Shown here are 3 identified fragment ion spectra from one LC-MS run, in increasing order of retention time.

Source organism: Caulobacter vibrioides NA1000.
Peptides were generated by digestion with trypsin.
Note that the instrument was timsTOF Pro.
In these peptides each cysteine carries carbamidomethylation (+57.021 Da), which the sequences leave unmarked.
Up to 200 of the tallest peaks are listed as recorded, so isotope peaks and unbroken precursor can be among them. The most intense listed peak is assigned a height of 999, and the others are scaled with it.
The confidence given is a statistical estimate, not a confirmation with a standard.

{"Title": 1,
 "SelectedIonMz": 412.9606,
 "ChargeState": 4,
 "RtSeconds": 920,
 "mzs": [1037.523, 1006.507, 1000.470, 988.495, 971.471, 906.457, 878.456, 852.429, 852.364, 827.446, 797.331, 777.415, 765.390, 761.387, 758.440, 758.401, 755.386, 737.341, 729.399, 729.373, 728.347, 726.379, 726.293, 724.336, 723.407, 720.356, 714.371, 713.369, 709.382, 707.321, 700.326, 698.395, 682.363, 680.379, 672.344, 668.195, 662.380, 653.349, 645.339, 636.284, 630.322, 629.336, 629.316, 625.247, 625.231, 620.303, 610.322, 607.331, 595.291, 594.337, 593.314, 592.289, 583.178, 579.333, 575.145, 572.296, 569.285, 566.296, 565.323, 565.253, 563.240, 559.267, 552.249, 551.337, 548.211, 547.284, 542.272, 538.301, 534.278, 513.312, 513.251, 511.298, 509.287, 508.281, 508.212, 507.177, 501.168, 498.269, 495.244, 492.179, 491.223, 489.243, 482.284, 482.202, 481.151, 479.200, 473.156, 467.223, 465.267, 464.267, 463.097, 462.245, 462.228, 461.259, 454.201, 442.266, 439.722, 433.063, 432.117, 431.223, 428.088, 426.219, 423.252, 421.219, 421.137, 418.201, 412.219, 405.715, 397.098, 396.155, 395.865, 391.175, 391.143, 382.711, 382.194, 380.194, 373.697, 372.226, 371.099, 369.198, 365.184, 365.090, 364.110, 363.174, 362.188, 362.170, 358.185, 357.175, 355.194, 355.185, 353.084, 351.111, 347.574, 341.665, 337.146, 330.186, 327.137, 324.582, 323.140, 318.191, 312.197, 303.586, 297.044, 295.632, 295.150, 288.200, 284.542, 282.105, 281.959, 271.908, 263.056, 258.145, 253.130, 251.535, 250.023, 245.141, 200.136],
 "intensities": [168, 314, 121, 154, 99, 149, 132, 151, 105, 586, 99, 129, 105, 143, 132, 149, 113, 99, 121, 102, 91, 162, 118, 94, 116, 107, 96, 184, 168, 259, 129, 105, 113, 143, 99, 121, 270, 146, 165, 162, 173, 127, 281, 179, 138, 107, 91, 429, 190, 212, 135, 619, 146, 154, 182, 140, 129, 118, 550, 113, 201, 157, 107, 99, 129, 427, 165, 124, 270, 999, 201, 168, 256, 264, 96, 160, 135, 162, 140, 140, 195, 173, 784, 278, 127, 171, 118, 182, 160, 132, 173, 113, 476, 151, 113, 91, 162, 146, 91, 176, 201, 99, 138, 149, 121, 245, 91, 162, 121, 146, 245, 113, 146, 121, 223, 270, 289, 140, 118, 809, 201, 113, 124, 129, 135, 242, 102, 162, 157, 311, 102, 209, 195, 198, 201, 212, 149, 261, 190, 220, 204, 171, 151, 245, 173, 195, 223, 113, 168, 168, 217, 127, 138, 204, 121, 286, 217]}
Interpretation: AKELHETNPM(ox)LGHR 0.90
Mods: oxidation on M10
Elemental formula: C69H113N23O22S
Backbone bonds with an ion: 7 of 13
Protein match: Pyruvate, phosphate dikinase (CCNA_01538, A0A0H3C7L8)
Protein positions: 672-685
Peak identities: 369.198 -> y3 | 482.284 -> y4 | 565.323 -> y5-CH4SO | 462.228 -> b8++ | 1006.507 -> y9-CH4SO | 629.316 -> y5 | 200.136 -> b2 | 595.291 -> y10-H2O++ | 295.150 -> y2-NH3 | 630.322 -> y5 iso1 | 726.379 -> y6 | 579.333 -> b5 | 363.174 -> y12++++ | 442.266 -> b4

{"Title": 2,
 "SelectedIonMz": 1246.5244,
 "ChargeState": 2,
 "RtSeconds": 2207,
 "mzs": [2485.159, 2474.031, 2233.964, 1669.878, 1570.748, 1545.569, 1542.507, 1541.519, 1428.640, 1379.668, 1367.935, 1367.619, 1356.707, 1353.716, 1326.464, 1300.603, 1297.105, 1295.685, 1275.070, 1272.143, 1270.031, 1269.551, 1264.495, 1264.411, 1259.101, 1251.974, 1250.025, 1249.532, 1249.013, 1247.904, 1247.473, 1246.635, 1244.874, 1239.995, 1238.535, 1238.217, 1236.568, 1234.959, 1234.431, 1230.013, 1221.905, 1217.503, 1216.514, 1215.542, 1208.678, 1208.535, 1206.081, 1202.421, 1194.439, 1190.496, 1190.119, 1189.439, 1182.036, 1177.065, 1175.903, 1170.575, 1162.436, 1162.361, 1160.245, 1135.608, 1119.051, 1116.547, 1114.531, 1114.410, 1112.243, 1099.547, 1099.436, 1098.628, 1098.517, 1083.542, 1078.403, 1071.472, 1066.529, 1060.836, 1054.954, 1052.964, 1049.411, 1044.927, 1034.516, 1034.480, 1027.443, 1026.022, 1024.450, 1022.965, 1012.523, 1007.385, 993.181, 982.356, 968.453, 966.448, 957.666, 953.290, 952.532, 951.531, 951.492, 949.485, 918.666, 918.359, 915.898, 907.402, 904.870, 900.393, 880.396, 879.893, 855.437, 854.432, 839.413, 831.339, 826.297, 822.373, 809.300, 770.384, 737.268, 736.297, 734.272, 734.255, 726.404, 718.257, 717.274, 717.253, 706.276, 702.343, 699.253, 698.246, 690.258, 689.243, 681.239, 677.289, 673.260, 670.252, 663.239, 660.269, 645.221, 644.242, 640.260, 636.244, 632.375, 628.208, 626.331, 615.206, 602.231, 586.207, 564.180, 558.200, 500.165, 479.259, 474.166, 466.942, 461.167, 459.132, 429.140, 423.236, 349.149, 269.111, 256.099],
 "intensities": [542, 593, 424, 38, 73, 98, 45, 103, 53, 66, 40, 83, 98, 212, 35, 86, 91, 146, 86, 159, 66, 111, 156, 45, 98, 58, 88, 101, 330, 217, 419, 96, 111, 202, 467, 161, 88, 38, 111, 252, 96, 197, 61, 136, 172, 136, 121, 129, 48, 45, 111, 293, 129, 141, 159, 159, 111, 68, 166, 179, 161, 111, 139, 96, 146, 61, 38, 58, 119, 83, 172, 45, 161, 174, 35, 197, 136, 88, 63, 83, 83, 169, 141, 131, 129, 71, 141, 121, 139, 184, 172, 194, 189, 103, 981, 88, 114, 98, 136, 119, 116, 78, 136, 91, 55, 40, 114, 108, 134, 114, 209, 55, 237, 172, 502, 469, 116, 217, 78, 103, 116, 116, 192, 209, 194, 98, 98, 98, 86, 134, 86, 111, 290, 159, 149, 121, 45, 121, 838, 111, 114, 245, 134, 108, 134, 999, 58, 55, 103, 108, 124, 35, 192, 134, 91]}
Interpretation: EEMGDTAPSM(ox)EEAM(ox)PEVFGQFK 0.90
Mods: oxidation on M10 and oxidation on M14
Elemental formula: C105H158N24O40S3
Backbone bonds with an ion: 10 of 21
Protein match: Pyruvate, phosphate dikinase (CCNA_01538, A0A0H3C7L8)
Protein positions: 307-328
Peak identities: 479.259 -> y4 | 951.492 -> y8 | 626.331 -> y5 | 734.272 -> b7 | 2233.964 -> y20 | 645.221 -> b6-H2O | 880.396 -> y15++ iso1 | 429.140 -> b4-H2O | 1098.517 -> y9 | 706.276 -> a7 | 822.373 -> y14-H2O++ | 461.167 -> int(PSM(ox)E) | 1541.519 -> b14 | 918.359 -> b9 | 879.893 -> y15++ | 663.239 -> b6 | 1194.439 -> b11 | 854.432 -> y7

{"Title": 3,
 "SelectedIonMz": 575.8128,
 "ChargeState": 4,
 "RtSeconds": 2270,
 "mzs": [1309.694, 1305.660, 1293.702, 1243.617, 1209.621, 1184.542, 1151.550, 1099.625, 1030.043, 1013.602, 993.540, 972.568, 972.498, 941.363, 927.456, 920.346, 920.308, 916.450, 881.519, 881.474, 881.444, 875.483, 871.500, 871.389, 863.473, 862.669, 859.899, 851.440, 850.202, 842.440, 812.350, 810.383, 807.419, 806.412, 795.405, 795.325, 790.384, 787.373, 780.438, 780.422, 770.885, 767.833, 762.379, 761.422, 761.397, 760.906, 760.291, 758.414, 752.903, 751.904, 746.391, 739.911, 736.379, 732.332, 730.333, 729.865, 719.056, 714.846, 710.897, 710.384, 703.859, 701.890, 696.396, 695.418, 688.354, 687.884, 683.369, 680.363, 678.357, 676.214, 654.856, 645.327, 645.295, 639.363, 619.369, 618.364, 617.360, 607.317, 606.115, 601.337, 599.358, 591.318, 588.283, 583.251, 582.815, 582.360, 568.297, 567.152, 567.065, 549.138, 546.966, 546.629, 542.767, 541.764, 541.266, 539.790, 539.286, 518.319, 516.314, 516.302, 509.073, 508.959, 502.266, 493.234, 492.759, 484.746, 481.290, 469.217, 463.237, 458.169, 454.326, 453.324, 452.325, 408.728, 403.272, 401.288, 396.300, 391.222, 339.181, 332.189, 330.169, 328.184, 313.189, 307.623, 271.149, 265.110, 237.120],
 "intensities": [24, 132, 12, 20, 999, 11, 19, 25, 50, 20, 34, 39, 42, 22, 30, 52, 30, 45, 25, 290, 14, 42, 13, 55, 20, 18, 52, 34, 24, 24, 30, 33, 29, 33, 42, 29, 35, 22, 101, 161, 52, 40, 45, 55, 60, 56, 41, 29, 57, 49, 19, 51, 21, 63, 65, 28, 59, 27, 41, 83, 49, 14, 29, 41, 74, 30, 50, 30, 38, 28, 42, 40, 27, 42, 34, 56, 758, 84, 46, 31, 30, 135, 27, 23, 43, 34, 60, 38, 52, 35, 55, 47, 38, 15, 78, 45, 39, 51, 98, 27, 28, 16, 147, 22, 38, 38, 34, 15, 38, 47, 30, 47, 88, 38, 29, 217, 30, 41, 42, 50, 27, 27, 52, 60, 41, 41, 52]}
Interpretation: KPILEDQDRNPLTYTDLIR 0.90
Mods: none
Elemental formula: C101H166N28O33
Backbone bonds with an ion: 8 of 18
Protein match: Acyl-acyl carrier protein synthetase (CCNA_01807, A0A0H3C7G6)
Protein positions: 29-47
Peak identities: 1209.621 -> b10 | 617.360 -> y5 | 881.474 -> y7 | 401.288 -> y3 | 780.422 -> y6 | 516.314 -> y4 | 452.325 -> b4 | 710.384 -> b12++ | 568.297 -> int(PILED) | 618.364 -> y5 iso1 | 760.906 -> b13++ | 751.904 -> b13-H2O++ | 453.324 -> b4 iso1 | 539.790 -> b9-H2O++ iso1 | 916.450 -> y15-NH3++ | 972.498 -> y16-H2O++ | 271.149 -> int(RN) | 645.327 -> b11-NH3++ | 539.286 -> b9-H2O++ | 481.290 -> int(RNPL) | 619.369 -> y5 iso2 | 851.440 -> y14-H2O++ | 454.326 -> b4 iso2 | 696.396 -> b6 | 330.169 -> int(TDL) | 842.440 -> b14++